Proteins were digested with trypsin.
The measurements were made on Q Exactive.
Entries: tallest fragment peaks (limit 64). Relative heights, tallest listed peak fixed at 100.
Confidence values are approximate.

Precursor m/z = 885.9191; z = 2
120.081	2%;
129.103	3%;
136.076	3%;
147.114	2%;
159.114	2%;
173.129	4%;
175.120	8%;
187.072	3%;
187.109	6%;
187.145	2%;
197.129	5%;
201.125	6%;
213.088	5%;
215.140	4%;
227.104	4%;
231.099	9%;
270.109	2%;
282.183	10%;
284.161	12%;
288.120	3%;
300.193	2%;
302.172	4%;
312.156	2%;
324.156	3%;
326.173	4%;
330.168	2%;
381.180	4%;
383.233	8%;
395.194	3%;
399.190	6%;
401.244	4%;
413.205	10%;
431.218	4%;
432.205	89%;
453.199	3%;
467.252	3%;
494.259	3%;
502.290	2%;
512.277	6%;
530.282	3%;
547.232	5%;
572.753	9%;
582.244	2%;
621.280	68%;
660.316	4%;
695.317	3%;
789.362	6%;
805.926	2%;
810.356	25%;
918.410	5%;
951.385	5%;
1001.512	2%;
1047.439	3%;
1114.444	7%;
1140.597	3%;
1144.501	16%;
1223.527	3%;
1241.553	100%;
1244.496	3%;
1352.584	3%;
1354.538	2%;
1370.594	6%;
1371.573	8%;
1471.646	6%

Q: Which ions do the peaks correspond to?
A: 175.120 y1 +R; 432.205 y3 +PC[Carbamidomethyl]; 547.232 y4 +D; 660.316 y5 +I; 789.362 y6 +E; 918.410 y7 +E; 1047.439 y8 +E; 1144.501 y9 +P; 572.753 y9²⁺; 1241.553 y10 +P; 621.280 y10²⁺; 1370.594 y11 +E; 1471.646 y12 +T; 187.109 b2 +VS; 300.193 b3 +L; 401.244 b4 +T; 530.282 b5 +E; 1352.584 y11-H2O; 282.183 b3-H2O; 383.233 b4-H2O; 512.277 b5-H2O; 159.114 a2; 502.290 a5; 173.129 internal SL-CO; 187.145 internal LT-CO; 197.129 internal LT-H2O; 201.125 internal SL; 213.088 internal DP; 215.140 internal LT; 227.104 internal EP; 231.099 internal TE; 284.161 internal SLT-H2O; 302.172 internal SLT; 324.156 internal EPP; 326.173 internal IDP; 431.218 internal SLTE; 453.199 internal EPPE; 582.244 internal PPEEE

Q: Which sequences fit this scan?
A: VSLTEPPEEEIDPC[Carbamidomethyl]R, confident

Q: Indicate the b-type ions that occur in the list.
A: b2, b3, b4 and b5.